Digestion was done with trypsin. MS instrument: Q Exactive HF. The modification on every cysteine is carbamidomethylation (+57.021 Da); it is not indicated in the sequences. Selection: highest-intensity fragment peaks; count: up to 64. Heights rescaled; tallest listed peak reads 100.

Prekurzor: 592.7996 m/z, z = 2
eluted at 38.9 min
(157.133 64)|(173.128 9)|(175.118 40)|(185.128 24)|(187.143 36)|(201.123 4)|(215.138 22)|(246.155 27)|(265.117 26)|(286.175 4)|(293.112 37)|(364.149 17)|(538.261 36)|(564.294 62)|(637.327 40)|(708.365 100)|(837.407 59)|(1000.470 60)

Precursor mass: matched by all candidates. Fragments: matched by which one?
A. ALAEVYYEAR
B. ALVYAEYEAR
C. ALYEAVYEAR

C
In terms of matched b and y ions, the counts are 5 for A, 5 for B and 8 for C.

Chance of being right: 0.99
Matched peaks: 708.365: y6 | 157.133: a2 | 1000.470: y8 | 837.407: y7 | 175.118: y1 | 637.327: y5 | 293.112: int YE | 538.261: y4 | 246.155: y2 | 265.117: int YE-CO | 185.128: b2 | 364.149: int YEA